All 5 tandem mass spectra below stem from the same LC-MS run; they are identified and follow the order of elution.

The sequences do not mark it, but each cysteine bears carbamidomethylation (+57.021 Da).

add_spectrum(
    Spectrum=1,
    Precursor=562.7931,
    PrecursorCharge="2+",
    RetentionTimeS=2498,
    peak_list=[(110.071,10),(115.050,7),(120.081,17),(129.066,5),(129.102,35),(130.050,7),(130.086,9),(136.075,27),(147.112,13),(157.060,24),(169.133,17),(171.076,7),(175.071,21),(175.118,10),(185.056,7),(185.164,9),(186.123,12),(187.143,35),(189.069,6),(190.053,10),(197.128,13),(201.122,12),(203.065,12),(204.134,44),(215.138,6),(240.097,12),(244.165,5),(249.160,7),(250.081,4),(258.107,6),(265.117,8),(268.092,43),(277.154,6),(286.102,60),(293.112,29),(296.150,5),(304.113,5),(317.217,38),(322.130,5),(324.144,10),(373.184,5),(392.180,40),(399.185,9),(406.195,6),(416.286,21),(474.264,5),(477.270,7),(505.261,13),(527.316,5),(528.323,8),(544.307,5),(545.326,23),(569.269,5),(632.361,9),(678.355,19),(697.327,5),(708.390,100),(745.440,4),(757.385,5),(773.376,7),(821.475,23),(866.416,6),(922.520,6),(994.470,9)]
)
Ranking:
1) N[+0.9840]STIYEVIGK (prob. 0.99)
Interpreted peaks:
m/z 129.102: y1-H2O
m/z 130.086: y1-NH3
m/z 136.075: immonium Y
m/z 147.112: y1
m/z 175.071: a2
m/z 185.056: b2-H2O
m/z 186.123: y2-H2O
m/z 187.143: int TI-CO
m/z 197.128: int TI-H2O
m/z 203.065: b2
m/z 204.134: y2
m/z 215.138: int TI
m/z 249.160: int IY-CO
m/z 265.117: int YE-CO
m/z 277.154: int IY
m/z 286.102: b3-H2O
m/z 293.112: int YE
m/z 304.113: b3
m/z 317.217: y3
m/z 392.180: int YEV
m/z 399.185: b4-H2O
m/z 406.195: int IYE
m/z 416.286: y4
m/z 505.261: int IYEV
m/z 527.316: y5-H2O
m/z 545.326: y5
m/z 708.390: y6
m/z 821.475: y7
m/z 922.520: y8

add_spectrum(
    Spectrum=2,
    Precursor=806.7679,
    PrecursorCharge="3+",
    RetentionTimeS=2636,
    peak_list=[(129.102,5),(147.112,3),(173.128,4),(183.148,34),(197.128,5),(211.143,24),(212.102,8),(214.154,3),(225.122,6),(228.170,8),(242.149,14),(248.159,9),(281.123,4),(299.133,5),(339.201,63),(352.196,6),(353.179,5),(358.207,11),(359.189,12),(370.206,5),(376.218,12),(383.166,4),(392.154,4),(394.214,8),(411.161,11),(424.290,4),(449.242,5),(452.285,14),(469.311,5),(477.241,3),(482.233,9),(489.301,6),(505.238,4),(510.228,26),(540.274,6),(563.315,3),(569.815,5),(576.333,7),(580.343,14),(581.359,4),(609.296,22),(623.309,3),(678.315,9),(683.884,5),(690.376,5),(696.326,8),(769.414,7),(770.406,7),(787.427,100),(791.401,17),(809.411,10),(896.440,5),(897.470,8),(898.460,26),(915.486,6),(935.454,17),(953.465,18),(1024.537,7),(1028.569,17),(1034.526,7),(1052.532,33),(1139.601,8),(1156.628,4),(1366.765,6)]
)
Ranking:
1) SADHVVSISGVPLQLQPNSIQTK (prob. 0.99)
Interpreted peaks:
m/z 129.102: y1-H2O
m/z 147.112: y1
m/z 183.148: int PL-CO
m/z 197.128: int VP
m/z 211.143: int PL
m/z 212.102: int PN
m/z 214.154: int LQ-CO
m/z 242.149: int LQ
m/z 248.159: y2
m/z 281.123: int PNS-H2O
m/z 299.133: int PNS
m/z 339.201: int PLQ
m/z 358.207: y3-H2O
m/z 359.189: y3-NH3
m/z 370.206: int QLQ
m/z 376.218: y3
m/z 383.166: a4
m/z 394.214: y7 2+
m/z 411.161: b4
m/z 449.242: y8-H2O 2+
m/z 452.285: int PLQL
m/z 477.241: b10 2+
m/z 482.233: a5
m/z 489.301: y4
m/z 510.228: b5
m/z 540.274: int PNSIQ
m/z 569.815: y10-H2O 2+
m/z 576.333: y5
m/z 580.343: int PLQLQ
m/z 609.296: b6
m/z 678.315: b7-H2O
m/z 683.884: y12 2+
m/z 690.376: y6
m/z 696.326: b7
m/z 769.414: y7-H2O
m/z 770.406: y7-NH3
m/z 787.427: y7
m/z 791.401: b8-H2O
m/z 809.411: b8
m/z 896.440: b9
m/z 897.470: y8-H2O
m/z 898.460: y8-NH3
m/z 915.486: y8
m/z 935.454: b10-H2O
m/z 953.465: b10
m/z 1024.537: a11
m/z 1028.569: y9
m/z 1034.526: b11-H2O
m/z 1052.532: b11
m/z 1139.601: y10-NH3
m/z 1156.628: y10
m/z 1366.765: y12

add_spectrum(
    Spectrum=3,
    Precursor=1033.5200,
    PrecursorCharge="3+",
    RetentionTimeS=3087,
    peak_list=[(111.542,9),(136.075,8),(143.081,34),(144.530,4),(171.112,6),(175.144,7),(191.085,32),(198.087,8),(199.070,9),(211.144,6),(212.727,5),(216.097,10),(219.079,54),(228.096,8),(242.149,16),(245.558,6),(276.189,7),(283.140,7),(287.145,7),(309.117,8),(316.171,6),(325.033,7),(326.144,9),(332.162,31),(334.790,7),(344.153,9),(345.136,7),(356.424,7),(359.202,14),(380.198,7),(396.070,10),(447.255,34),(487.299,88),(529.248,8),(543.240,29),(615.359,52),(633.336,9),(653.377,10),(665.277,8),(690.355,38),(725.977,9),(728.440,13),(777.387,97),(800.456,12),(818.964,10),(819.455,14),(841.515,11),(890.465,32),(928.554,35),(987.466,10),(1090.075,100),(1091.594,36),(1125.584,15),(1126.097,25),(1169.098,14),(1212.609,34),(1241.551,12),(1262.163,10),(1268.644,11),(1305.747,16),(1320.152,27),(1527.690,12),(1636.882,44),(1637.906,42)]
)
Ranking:
1) SMIQSQSSAPTSQEPAYTLYSLIQPSRK (prob. 0.99)
Interpreted peaks:
m/z 136.075: immonium Y
m/z 191.085: a2
m/z 198.087: int QS-H2O
m/z 216.097: int QS
m/z 219.079: b2
m/z 242.149: int IQ
m/z 326.144: int QSQ-H2O
m/z 332.162: b3
m/z 344.153: int QSQ
m/z 487.299: y4
m/z 529.248: b5-H2O
m/z 543.240: int PTSQE
m/z 615.359: y5
m/z 653.377: y11 2+
m/z 728.440: y6
m/z 818.964: y14 2+
m/z 841.515: y7
m/z 928.554: y8
m/z 1090.075: y19 2+
m/z 1125.584: y20 2+
m/z 1169.098: y21 2+
m/z 1212.609: y22 2+
m/z 1305.747: y11
m/z 1320.152: y24 2+
m/z 1636.882: y14

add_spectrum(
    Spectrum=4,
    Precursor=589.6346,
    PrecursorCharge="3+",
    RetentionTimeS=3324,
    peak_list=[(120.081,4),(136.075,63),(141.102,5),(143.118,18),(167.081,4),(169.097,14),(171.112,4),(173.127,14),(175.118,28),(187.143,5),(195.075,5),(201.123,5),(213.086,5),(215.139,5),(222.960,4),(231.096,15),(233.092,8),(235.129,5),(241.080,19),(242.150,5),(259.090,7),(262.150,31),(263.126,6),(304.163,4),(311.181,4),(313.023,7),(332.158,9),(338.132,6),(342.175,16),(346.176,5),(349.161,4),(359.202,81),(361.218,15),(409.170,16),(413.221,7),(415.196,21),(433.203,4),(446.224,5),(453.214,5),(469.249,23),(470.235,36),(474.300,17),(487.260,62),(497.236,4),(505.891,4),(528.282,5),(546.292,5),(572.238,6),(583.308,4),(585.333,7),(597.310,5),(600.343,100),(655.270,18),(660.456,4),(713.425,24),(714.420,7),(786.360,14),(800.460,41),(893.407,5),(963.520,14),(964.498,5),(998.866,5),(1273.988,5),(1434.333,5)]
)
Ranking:
1) Q[+0.9840]EPAYTLYSLIQPSR (prob. 0.99)
Interpreted peaks:
m/z 136.075: immonium Y
m/z 141.102: int PA-CO
m/z 169.097: int PA
m/z 173.127: int SL-CO
m/z 175.118: y1
m/z 187.143: int TL-CO
m/z 201.123: int SL
m/z 215.139: int TL
m/z 231.096: a2
m/z 235.129: y4-H2O 2+
m/z 241.080: b2-H2O
m/z 242.150: int IQ
m/z 259.090: b2
m/z 262.150: y2
m/z 332.158: int PAY
m/z 338.132: b3-H2O
m/z 342.175: y3-NH3
m/z 359.202: y3
m/z 409.170: b4-H2O
m/z 433.203: int PAYT
m/z 469.249: y4-H2O
m/z 470.235: y4-NH3
m/z 487.260: y4
m/z 546.292: int PAYTL
m/z 572.238: b5-H2O
m/z 600.343: y5
m/z 713.425: y6
m/z 786.360: b7-H2O
m/z 800.460: y7
m/z 963.520: y8

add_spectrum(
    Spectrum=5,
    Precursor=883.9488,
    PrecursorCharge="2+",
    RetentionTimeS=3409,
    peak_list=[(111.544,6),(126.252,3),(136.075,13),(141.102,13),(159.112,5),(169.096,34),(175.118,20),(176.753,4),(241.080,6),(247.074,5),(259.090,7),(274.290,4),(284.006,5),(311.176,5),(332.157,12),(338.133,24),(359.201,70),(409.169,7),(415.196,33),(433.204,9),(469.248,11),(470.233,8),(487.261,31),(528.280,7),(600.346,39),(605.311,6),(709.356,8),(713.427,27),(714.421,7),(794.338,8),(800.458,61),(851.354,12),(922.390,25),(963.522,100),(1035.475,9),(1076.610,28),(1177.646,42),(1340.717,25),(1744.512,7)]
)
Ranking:
1) Q[+0.9840]EPAYTLYSLIQPSR (prob. 0.99)
Interpreted peaks:
m/z 136.075: immonium Y
m/z 141.102: int PA-CO
m/z 169.096: int PA
m/z 175.118: y1
m/z 241.080: b2-H2O
m/z 259.090: b2
m/z 332.157: int PAY
m/z 338.133: b3-H2O
m/z 359.201: y3
m/z 409.169: b4-H2O
m/z 433.204: int PAYT
m/z 469.248: y4-H2O
m/z 470.233: y4-NH3
m/z 487.261: y4
m/z 600.346: y5
m/z 709.356: int PAYTLY
m/z 713.427: y6
m/z 800.458: y7
m/z 963.522: y8
m/z 1076.610: y9
m/z 1177.646: y10
m/z 1340.717: y11

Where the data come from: The sample derives from Homo sapiens. Peptides were fragmented with HCD.